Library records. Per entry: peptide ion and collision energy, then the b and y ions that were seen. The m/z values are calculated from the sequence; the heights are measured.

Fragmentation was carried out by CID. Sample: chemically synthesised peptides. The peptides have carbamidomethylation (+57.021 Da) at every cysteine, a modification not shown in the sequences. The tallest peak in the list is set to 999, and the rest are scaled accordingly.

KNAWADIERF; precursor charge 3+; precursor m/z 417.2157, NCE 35
picco 166.086 int. 130 [y_1+]
picco 226.119 int. 20 [y_3++]
picco 243.145 int. 20 [b_2+]
picco 250.634 int. 60 [b_4++]
picco 282.661 int. 370 [y_4++]
picco 286.153 int. 130 [b_5++]
picco 314.182 int. 30 [b_3+]
picco 322.187 int. 240 [y_2+]
picco 340.174 int. 330 [y_5++]
picco 343.666 int. 360 [b_6++]
picco 375.693 int. 90 [y_6++]
picco 400.208 int. 480 [b_7++]
picco 451.230 int. 999 [y_3+]
picco 464.730 int. 50 [b_8++]
picco 468.732 int. 30 [y_7++]
picco 500.262 int. 230 [b_4+]
picco 542.780 int. 200 [b_9++]
picco 561.272 int. 10 [y_9++]
picco 564.314 int. 300 [y_4+]
picco 571.299 int. 290 [b_5+]
picco 679.341 int. 200 [y_5+]
picco 686.326 int. 420 [b_6+]
picco 750.378 int. 10 [y_6+]
picco 799.410 int. 20 [b_7+]

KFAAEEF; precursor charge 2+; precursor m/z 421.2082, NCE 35
picco 166.086 int. 430 [y_1+]
picco 276.171 int. 40 [b_2+]
picco 295.129 int. 140 [y_2+]
picco 338.669 int. 50 [b_6++]
picco 347.208 int. 110 [b_3+]
picco 495.209 int. 80 [y_4+]
picco 547.287 int. 380 [b_5+]
picco 566.246 int. 40 [y_5+]
picco 676.330 int. 999 [b_6+]

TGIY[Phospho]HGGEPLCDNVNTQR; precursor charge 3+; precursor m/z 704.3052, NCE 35
picco 272.160 int. 10 [b_3+]
picco 303.178 int. 30 [y_2+]
picco 404.225 int. 110 [y_3+]
picco 423.707 int. 20 [y_7++]
picco 448.171 int. 40 [b_8++]
picco 496.697 int. 200 [b_9++]
picco 503.722 int. 200 [y_8++]
picco 515.190 int. 10 [b_4+]
picco 518.268 int. 589 [y_4+]
picco 553.239 int. 310 [b_10++]
picco 560.264 int. 10 [y_9++]
picco 608.791 int. 999 [y_10++]
picco 617.337 int. 190 [y_5+]
picco 633.255 int. 350 [b_11++]
picco 652.249 int. 70 [b_5+]
picco 673.312 int. 40 [y_11++]
picco 690.768 int. 240 [b_12++]
picco 730.333 int. 30 [y_13++]
picco 731.379 int. 200 [y_6+]
picco 747.790 int. 270 [b_13++]
picco 766.292 int. 40 [b_7+]
picco 797.324 int. 589 [b_14++]
picco 798.863 int. 40 [y_14++]
picco 846.406 int. 370 [y_7+]
picco 854.345 int. 120 [b_15++]
picco 895.335 int. 789 [b_8+]
picco 904.869 int. 50 [b_16++]
picco 920.378 int. 90 [y_15++]
picco 968.898 int. 60 [b_17++]
picco 976.920 int. 30 [y_16++]
picco 992.387 int. 20 [b_9+]
picco 1005.430 int. 20 [y_17++]
picco 1006.437 int. 390 [y_8+]
picco 1105.471 int. 200 [b_10+]
picco 1119.521 int. 30 [y_9+]
picco 1216.574 int. 20 [y_10+]
picco 1265.502 int. 20 [b_11+]
picco 1380.529 int. 20 [b_12+]

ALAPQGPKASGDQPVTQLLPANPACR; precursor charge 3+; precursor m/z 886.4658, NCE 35
picco 449.732 int. 30 [y_8++]
picco 503.239 int. 80 [y_4+]
picco 617.282 int. 40 [y_5+]
picco 688.320 int. 10 [y_6+]
picco 709.375 int. 40 [b_15++]
picco 718.888 int. 50 [y_13++]
picco 759.899 int. 30 [b_16++]
picco 763.446 int. 20 [b_8+]
picco 785.372 int. 999 [y_7+]
picco 823.928 int. 100 [b_17++]
picco 834.483 int. 10 [b_9+]
picco 898.456 int. 190 [y_8+]
picco 937.013 int. 949 [b_19++]
picco 985.539 int. 20 [b_20++]
picco 1011.540 int. 60 [y_9+]
picco 1012.023 int. 30 [y_19++]
picco 1021.057 int. 50 [b_21++]
picco 1078.079 int. 60 [b_22++]
picco 1093.564 int. 20 [b_12+]
picco 1139.599 int. 10 [y_10+]
picco 1162.124 int. 30 [b_24++]
picco 1201.616 int. 20 [y_23++]
picco 1221.622 int. 40 [b_13+]
picco 1240.647 int. 30 [y_11+]
picco 1242.139 int. 20 [b_25++]
picco 1417.743 int. 10 [b_15+]

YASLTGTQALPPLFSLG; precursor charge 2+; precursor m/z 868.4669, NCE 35
picco 730.413 int. 999 [y_7+]
picco 822.399 int. 120 [b_8+]
picco 843.497 int. 30 [y_8+]
picco 893.436 int. 20 [b_9+]
picco 914.535 int. 20 [y_9+]
picco 1006.520 int. 739 [b_10+]
picco 1042.593 int. 20 [y_10+]
picco 1200.662 int. 10 [y_12+]
picco 1313.710 int. 20 [b_13+]
picco 1460.778 int. 20 [b_14+]

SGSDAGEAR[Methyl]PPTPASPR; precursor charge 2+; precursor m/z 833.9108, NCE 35
picco 272.172 int. 10 [y_2+]
picco 411.727 int. 30 [y_8++]
picco 430.241 int. 10 [y_4+]
picco 475.178 int. 20 [b_6+]
picco 527.294 int. 70 [y_5+]
picco 532.304 int. 250 [y_10++]
picco 604.221 int. 20 [b_7+]
picco 625.336 int. 20 [y_12++]
picco 628.341 int. 20 [y_6+]
picco 660.855 int. 999 [y_13++]
picco 675.258 int. 30 [b_8+]
picco 718.368 int. 30 [y_14++]
picco 725.394 int. 30 [y_7+]
picco 746.855 int. 10 [b_16++]
picco 761.884 int. 30 [y_15++]
picco 790.395 int. 30 [y_16++]
picco 822.447 int. 460 [y_8+]
picco 845.375 int. 70 [b_9+]
picco 1140.528 int. 40 [b_12+]
picco 1237.581 int. 20 [b_13+]
picco 1308.618 int. 30 [b_14+]
picco 1395.650 int. 50 [b_15+]
picco 1492.703 int. 10 [b_16+]

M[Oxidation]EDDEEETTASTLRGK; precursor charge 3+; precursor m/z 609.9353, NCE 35
picco 277.085 int. 41 [b_2+]
picco 331.203 int. 27 [y_6++]
picco 360.235 int. 27 [y_3+]
picco 366.722 int. 41 [y_7++]
picco 392.112 int. 27 [b_3+]
picco 417.246 int. 68 [y_8++]
picco 467.769 int. 110 [y_9++]
picco 473.319 int. 82 [y_4+]
picco 507.139 int. 55 [b_4+]
picco 532.291 int. 164 [y_10++]
picco 574.367 int. 219 [y_5+]
picco 596.812 int. 274 [y_11++]
picco 636.182 int. 27 [b_5+]
picco 661.399 int. 274 [y_6+]
picco 718.847 int. 192 [y_13++]
picco 732.436 int. 137 [y_7+]
picco 765.224 int. 41 [b_6+]
picco 776.360 int. 999 [y_14++]
picco 812.836 int. 14 [b_14++]
picco 833.484 int. 55 [y_8+]
picco 841.346 int. 260 [b_15++]
picco 894.267 int. 27 [b_7+]

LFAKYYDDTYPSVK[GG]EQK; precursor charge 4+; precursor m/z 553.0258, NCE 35
picco 261.160 int. 80 [b_2+]
picco 275.171 int. 20 [y_2+]
picco 323.680 int. 20 [y_4++]
picco 373.214 int. 20 [y_5++]
picco 404.214 int. 20 [y_3+]
picco 451.226 int. 20 [b_7++]
picco 465.256 int. 170 [y_7++]
picco 475.228 int. 20 [y_11+++]
picco 508.740 int. 20 [b_8++]
picco 529.583 int. 10 [y_12+++]
picco 546.788 int. 30 [y_8++]
picco 583.937 int. 20 [y_13+++]
picco 597.312 int. 30 [y_9++]
picco 626.635 int. 20 [y_14+++]
picco 640.795 int. 20 [b_10++]
picco 645.644 int. 40 [b_15+++]
picco 646.352 int. 100 [y_4+]
picco 650.314 int. 999 [y_15+++]
picco 654.825 int. 60 [y_10++]
picco 699.337 int. 380 [y_16+++]
picco 712.339 int. 30 [y_11++]
picco 745.420 int. 20 [y_5+]
picco 793.870 int. 10 [y_12++]
picco 832.452 int. 10 [y_6+]
picco 875.402 int. 30 [y_13++]
picco 929.505 int. 50 [y_7+]
picco 1117.520 int. 20 [b_9+]

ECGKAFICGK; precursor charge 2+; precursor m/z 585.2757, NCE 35
picco 204.134 int. 130 [y_2+]
picco 273.621 int. 40 [b_5++]
picco 290.081 int. 110 [b_2+]
picco 347.102 int. 80 [b_3+]
picco 348.181 int. 30 [y_6++]
picco 364.165 int. 509 [y_3+]
picco 403.697 int. 10 [b_7++]
picco 412.228 int. 40 [y_7++]
picco 440.739 int. 180 [y_8++]
picco 475.197 int. 60 [b_4+]
picco 477.249 int. 330 [y_4+]
picco 512.223 int. 50 [b_9++]
picco 520.754 int. 579 [y_9++]
picco 546.234 int. 90 [b_5+]
picco 624.317 int. 519 [y_5+]
picco 693.302 int. 80 [b_6+]
picco 695.354 int. 999 [y_6+]
picco 806.387 int. 110 [b_7+]
picco 823.449 int. 100 [y_7+]
picco 880.471 int. 519 [y_8+]
picco 966.417 int. 90 [b_8+]
picco 1023.439 int. 120 [b_9+]
picco 1040.502 int. 20 [y_9+]

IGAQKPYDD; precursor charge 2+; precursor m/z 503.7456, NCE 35
picco 171.113 int. 200 [b_2+]
picco 242.150 int. 160 [b_3+]
picco 249.072 int. 190 [y_2+]
picco 249.655 int. 20 [b_5++]
picco 370.208 int. 360 [b_4+]
picco 379.713 int. 30 [b_7++]
picco 383.174 int. 60 [y_6++]
picco 412.135 int. 70 [y_3+]
picco 418.693 int. 529 [y_7++]
picco 437.227 int. 999 [b_8++]
picco 447.204 int. 170 [y_8++]
picco 498.303 int. 150 [b_5+]
picco 509.188 int. 80 [y_4+]
picco 595.356 int. 80 [b_6+]
picco 637.283 int. 679 [y_5+]
picco 758.420 int. 420 [b_7+]
picco 765.341 int. 310 [y_6+]
picco 836.378 int. 450 [y_7+]
picco 873.446 int. 200 [b_8+]
picco 893.400 int. 819 [y_8+]

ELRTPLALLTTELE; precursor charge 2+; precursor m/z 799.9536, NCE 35
picco 243.134 int. 43 [b_2+]
picco 261.145 int. 119 [y_2+]
picco 390.187 int. 43 [y_3+]
picco 391.232 int. 11 [b_7++]
picco 399.235 int. 76 [b_3+]
picco 447.774 int. 33 [b_8++]
picco 491.235 int. 98 [y_4+]
picco 500.283 int. 76 [b_4+]
picco 504.316 int. 65 [b_9++]
picco 554.840 int. 195 [b_10++]
picco 592.282 int. 337 [y_5+]
picco 597.336 int. 239 [b_5+]
picco 605.364 int. 54 [b_11++]
picco 669.885 int. 869 [b_12++]
picco 678.890 int. 152 [y_12++]
picco 705.367 int. 434 [y_6+]
picco 710.420 int. 250 [b_6+]
picco 726.427 int. 999 [b_13++]
picco 735.432 int. 98 [y_13++]
picco 781.457 int. 923 [b_7+]
picco 818.451 int. 109 [y_7+]
picco 889.488 int. 98 [y_8+]
picco 894.541 int. 532 [b_8+]
picco 1007.625 int. 640 [b_9+]
picco 1099.625 int. 76 [y_10+]
picco 1108.672 int. 271 [b_10+]
picco 1200.672 int. 33 [y_11+]
picco 1209.720 int. 163 [b_11+]
picco 1338.763 int. 271 [b_12+]
picco 1356.773 int. 76 [y_12+]

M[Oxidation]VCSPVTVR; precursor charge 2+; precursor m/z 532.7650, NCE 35
picco 175.119 int. 80 [y_1+]
picco 247.111 int. 190 [b_2+]
picco 274.187 int. 50 [y_2+]
picco 286.182 int. 20 [y_5++]
picco 375.235 int. 140 [y_3+]
picco 407.142 int. 240 [b_3+]
picco 409.713 int. 40 [y_7++]
picco 459.247 int. 20 [y_8++]
picco 474.303 int. 50 [y_4+]
picco 494.174 int. 100 [b_4+]
picco 571.356 int. 300 [y_5+]
picco 658.388 int. 450 [y_6+]
picco 690.295 int. 60 [b_6+]
picco 791.343 int. 20 [b_7+]
picco 818.419 int. 999 [y_7+]
picco 890.411 int. 40 [b_8+]
picco 917.487 int. 30 [y_8+]